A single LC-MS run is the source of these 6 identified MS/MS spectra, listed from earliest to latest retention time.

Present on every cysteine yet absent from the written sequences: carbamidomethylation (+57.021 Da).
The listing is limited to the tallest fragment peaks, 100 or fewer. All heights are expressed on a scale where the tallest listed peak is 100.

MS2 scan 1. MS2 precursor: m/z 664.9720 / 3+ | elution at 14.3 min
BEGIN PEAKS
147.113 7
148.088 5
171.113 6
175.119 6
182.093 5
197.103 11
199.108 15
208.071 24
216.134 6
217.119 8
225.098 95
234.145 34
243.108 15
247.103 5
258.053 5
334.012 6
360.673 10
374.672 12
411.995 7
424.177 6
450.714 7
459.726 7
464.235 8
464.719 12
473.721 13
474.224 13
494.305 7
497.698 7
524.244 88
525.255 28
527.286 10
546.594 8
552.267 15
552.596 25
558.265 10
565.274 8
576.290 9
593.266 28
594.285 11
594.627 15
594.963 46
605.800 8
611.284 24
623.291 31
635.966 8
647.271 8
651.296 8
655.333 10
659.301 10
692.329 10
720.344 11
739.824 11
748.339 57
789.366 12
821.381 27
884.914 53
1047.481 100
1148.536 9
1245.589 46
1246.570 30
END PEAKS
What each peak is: 147.113 = y1 +K, 234.145 = y2 +S, 821.381 = y7, 1047.481 = y9 +PE, 524.244 = y9^2, 1148.536 = y10 +T, 1245.589 = y11 +P, 623.291 = y11^2, 884.914 = y16^2, 635.966 = y17^3 +H, 225.098 = b2 +SH, 611.284 = b6, 748.339 = b7 +H, 374.672 = b7^2, 473.721 = b9^2 +PT, 216.134 = y2-H2O, 217.119 = y2-NH3, 593.266 = b6-H2O, 464.719 = b9-H2O^2, 197.103 = a2, 720.344 = a7, 659.301 = prec-NH3^3, 171.113 = internal AV, 199.108 = internal PT, 474.224 = b9^2 iso1
First choice: SHN[+0.9840]ASLHPTPEQCEAVSK, probability 90%
Modified residues: deamidation on N3
From protein: E3 ubiquitin-protein ligase RNF213 (RNF213, Q63HN8)
Location: 4385-4402
Taxon: Homo sapiens
Residues the ladder does not order: N3-L6, P10-E11, Q12-V16

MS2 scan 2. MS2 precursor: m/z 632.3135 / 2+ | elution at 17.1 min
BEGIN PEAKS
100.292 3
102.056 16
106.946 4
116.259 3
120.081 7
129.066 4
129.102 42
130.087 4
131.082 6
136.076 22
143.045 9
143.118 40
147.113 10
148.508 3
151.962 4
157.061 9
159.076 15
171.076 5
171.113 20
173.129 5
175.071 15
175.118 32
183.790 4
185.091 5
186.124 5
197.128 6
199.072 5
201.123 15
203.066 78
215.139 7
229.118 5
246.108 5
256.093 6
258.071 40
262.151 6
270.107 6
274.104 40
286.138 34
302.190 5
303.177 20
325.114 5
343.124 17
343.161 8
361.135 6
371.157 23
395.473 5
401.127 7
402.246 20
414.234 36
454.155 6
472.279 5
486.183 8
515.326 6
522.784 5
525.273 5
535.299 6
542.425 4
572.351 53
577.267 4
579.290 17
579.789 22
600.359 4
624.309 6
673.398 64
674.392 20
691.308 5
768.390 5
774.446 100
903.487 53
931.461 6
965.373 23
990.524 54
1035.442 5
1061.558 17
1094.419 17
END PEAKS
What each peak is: 175.118 = y1 +R, 303.177 = y2 +Q, 402.246 = y3 +V, 515.326 = y4 +L, 572.351 = y5 +G, 673.398 = y6 +T, 774.446 = y7 +T, 903.487 = y8 +E, 990.524 = y9 +S, 1061.558 = y10 +A, 203.066 = b2 +SD, 274.104 = b3 +A, 361.135 = b4 +S, 579.789 = y11-H2O^2, 256.093 = b3-H2O, 343.124 = b4-H2O, 175.071 = a2, 246.108 = a3, 131.082 = internal AS-CO, 143.118 = internal GL-CO, 159.076 = internal AS, 171.113 = internal GL, 102.056 = immonium E
First choice: SDASETTGLVQR, probability 99%
Modified residues: none
From protein: Rho guanine nucleotide exchange factor 11 (ARHGEF11, O15085)
Location: 35-46
Taxon: Homo sapiens
Residues the ladder does not order: S1-D2

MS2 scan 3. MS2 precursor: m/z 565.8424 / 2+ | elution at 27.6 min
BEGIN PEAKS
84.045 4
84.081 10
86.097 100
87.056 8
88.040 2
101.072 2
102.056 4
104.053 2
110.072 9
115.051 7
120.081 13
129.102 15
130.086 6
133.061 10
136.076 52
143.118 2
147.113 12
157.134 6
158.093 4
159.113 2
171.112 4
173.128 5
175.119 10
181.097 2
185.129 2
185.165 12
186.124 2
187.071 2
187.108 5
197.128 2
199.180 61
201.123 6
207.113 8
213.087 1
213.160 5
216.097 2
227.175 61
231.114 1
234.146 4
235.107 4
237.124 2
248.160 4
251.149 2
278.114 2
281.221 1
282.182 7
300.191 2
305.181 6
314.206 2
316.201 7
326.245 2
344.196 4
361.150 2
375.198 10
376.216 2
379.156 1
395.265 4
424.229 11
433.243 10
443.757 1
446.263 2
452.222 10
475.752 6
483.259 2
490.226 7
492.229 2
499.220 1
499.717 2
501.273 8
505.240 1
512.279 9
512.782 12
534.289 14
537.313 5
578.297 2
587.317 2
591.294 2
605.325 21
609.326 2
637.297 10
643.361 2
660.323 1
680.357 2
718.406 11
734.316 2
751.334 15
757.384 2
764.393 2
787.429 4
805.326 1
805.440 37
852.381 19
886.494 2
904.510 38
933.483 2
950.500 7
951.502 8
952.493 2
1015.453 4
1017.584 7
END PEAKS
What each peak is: 147.113 = y1 +K, 234.146 = y2 +S, 305.181 = y3 +A, 376.216 = y4 +A, 433.243 = y5 +G, 534.289 = y6 +T, 605.325 = y7 +A, 718.406 = y8 +L, 805.440 = y9 +S, 904.510 = y10 +V, 1017.584 = y11 +L, 227.175 = b2 +IL, 326.245 = b3 +V, 129.102 = y1-H2O, 130.086 = y1-NH3, 587.317 = y7-H2O, 787.429 = y9-H2O, 886.494 = y10-H2O, 443.757 = y10-H2O^2, 395.265 = b4-H2O, 199.180 = a2, 157.134 = internal LA-CO, 159.113 = internal VS-CO, 173.128 = internal SL-CO, 185.129 = internal LA, 185.165 = internal LV-CO, 187.108 = internal VS, 201.123 = internal SL, 213.160 = internal LV, 282.182 = internal LVS-H2O, 300.191 = internal LVS, 84.081 = immonium K-NH3, 86.097 = immonium L/I
First choice: ILVSLATGAASK, probability 99%
Modified residues: none
From protein: Meiosis regulator and mRNA stability factor 1 (MARF1, Q9Y4F3)
Location: 863-874
Taxon: Homo sapiens
Residues the ladder does not order: none

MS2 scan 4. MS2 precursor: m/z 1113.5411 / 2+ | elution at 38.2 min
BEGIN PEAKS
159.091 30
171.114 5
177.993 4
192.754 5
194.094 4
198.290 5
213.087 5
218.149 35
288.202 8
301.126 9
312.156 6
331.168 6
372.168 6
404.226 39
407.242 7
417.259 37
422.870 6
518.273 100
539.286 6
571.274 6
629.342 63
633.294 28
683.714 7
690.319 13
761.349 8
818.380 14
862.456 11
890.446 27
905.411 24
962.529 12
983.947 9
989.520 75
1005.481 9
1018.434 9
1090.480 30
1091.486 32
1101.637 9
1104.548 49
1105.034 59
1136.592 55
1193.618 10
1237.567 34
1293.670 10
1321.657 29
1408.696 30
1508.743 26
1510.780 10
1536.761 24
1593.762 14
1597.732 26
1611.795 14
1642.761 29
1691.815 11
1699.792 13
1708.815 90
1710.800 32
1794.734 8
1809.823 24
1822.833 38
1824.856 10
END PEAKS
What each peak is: 218.149 = y2 +AK, 404.226 = y3 +W, 518.273 = y4 +N, 633.294 = y5 +N[+0.9840], 690.319 = y6 +G, 761.349 = y7 +A, 818.380 = y8 +G, 905.411 = y9 +S, 1090.480 = y11 +GQ, 1237.567 = y12 +F, 1597.732 = y15 +NFV, 1809.823 = y17 +PD, 417.259 = b3 +IFR, 629.342 = b5 +PD, 890.446 = b7 +NF, 989.520 = b8 +V, 1136.592 = b9 +F, 1193.618 = b10 +G, 1321.657 = b11 +Q, 1408.696 = b12 +S, 1536.761 = b14 +GA, 1593.762 = b15 +G, 1708.815 = b16 +N[+0.9840], 1822.833 = b17 +N, 1691.815 = b16-NH3, 862.456 = a7, 1293.670 = a11, 1104.548 = prec-H2O^2, 1105.034 = prec-NH3^2, 213.087 = internal PD, 301.126 = internal NW, 372.168 = internal NWA, 159.091 = immonium W, 1091.486 = y11 iso1
First choice: IFRPDNFVFGQSGAGN[+0.9840]NWAK, probability 90%; alternatively IFRPDNFVFGQSGAGNN[+0.9840]WAK, probability 5%
Modified residues: deamidation on N16
Residues the ladder does not order: I1-R3, P4-D5, N6-F7, A19-K20

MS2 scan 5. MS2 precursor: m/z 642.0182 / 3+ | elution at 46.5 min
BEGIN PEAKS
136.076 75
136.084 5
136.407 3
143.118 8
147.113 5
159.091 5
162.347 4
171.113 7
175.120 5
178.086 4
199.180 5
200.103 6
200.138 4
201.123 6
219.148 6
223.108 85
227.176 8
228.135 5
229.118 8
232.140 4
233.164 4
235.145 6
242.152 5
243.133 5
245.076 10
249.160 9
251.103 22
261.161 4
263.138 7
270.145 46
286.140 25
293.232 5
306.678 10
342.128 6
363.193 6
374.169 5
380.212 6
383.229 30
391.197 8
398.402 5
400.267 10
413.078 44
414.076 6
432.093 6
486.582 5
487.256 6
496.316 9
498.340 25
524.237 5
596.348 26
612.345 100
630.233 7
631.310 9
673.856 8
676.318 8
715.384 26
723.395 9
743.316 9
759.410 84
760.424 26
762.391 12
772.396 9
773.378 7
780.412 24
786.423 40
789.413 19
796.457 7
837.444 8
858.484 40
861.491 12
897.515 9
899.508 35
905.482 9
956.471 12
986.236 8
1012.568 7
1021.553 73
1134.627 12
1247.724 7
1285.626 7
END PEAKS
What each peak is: 147.113 = y1 +K, 400.267 = y3 +RP, 612.345 = y5 +PD, 306.678 = y5^2, 759.410 = y6 +F, 380.212 = y6^2, 858.484 = y7 +V, 1021.553 = y8 +Y, 1134.627 = y9 +I, 1247.724 = y10 +L, 905.482 = y15^2, 171.113 = b2 +LG, 286.140 = b3 +D, 789.413 = b7, 772.396 = b7-NH3, 143.118 = a2, 199.180 = internal LI-CO, 200.138 = internal LN-CO, 201.123 = internal DL-CO, 227.176 = internal LI, 228.135 = internal LN, 229.118 = internal DL, 235.145 = internal YV-CO, 263.138 = internal YV, 391.197 = internal LNY, 136.076 = immonium Y
First choice: LGDLNYLIYVFPDRPK with an M+1 precursor, probability 90%
Modified residues: none
From protein: Signal transducer and activator of transcription 5B (STAT5B, P51692)
Location: 660-675
Taxon: Homo sapiens
Residues the ladder does not order: L4-Y6, P12-D13, R14-P15

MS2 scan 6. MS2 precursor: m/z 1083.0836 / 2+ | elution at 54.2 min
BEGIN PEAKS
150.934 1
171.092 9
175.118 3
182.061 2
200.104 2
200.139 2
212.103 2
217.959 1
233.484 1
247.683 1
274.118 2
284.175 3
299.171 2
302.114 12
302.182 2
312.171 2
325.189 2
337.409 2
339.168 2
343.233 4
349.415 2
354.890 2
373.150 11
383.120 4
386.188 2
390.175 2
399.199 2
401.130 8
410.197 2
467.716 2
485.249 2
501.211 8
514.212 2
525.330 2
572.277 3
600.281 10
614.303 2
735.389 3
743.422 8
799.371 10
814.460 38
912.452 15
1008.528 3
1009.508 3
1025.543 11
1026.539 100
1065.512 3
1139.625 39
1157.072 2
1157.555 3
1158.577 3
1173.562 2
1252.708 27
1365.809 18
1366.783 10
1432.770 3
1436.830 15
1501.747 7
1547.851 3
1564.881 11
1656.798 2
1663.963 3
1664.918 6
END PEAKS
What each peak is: 175.118 = y1 +R, 743.422 = y6, 814.460 = y7 +A, 1026.539 = y9 +PD, 1139.625 = y10 +L, 1252.708 = y11 +L, 1365.809 = y12 +L, 1436.830 = y13 +A, 1564.881 = y14 +Q, 1663.963 = y15 +V, 302.114 = b2 +DW, 373.150 = b3 +A, 501.211 = b4 +Q, 600.281 = b5 +V, 799.371 = b7 +QA, 912.452 = b8 +L, 1025.543 = b9 +L, 1009.508 = y9-NH3, 1547.851 = y14-NH3, 1008.528 = b9-NH3, 1501.747 = b14-NH3, 274.118 = a2, 200.104 = internal AQ, 299.171 = internal AQV, 485.249 = internal WAQV
First choice: DWAQVQALLLPDAPLVCVR with an M+1 precursor, probability 90%
Modified residues: only the fixed ones
From protein: Immunity-related GTPase family Q protein (IRGQ, Q8WZA9)
Location: 312-330
Taxon: Homo sapiens
Residues the ladder does not order: D1-W2, P11-D12, P14-V18

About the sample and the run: This one is from Homo sapiens. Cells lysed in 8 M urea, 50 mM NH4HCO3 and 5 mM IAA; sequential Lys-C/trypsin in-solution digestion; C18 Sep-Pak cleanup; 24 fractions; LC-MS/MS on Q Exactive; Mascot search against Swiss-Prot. Recorded for this sample: run type: fraction series; strain: MHCC97H; material: cells; health: hepatocellular carcinoma; method: Q Exactive, data-dependent LC-MS/MS; fraction: fraction 18. The data were collected using HCD fragmentation.